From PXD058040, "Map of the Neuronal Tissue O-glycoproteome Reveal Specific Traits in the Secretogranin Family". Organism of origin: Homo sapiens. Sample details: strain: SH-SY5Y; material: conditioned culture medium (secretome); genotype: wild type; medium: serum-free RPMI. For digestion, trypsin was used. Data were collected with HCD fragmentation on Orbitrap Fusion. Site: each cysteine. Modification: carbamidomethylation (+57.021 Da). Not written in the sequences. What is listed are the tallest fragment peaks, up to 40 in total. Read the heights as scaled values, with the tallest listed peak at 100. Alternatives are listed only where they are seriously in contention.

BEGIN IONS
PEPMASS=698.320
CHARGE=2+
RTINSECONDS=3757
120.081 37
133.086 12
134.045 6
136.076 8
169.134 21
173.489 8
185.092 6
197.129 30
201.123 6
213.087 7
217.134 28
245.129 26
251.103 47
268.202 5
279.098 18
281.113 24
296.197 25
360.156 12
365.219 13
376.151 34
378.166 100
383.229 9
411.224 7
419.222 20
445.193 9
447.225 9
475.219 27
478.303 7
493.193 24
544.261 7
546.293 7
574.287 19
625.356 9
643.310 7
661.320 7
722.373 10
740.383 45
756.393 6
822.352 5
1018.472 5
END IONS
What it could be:
1) DYPVVSIEDPFD [near certain, 99%]
Mods: none; Formula: C64H90N12O23; Bond coverage: 9 of 11; Measured neutral mass: 1394.625 Da
Fragment assignments:
y(1) 134.045
y(2) 281.113
y(3) 378.166
y(4) 493.193
y(7) 822.352
b(2) 279.098
b(3) 376.151
b(4) 475.219
b(5) 574.287
b(6) 661.320
b(9) 1018.472
y(3)-H2O 360.156
b(6)-H2O 643.310
b(7)-H2O 756.393
a(2) 251.103
a(4) 447.225
a(5) 546.293
internal PV-CO 169.134
internal DP-CO 185.092
internal PV 197.129
internal SI 201.123
internal DP 213.087
internal PF-CO 217.134
internal PF 245.129
internal PVV 296.197
internal PVVS 383.229
internal SIED 445.193
internal PVVSIE 625.356
imm. F 120.081
imm. Y 136.076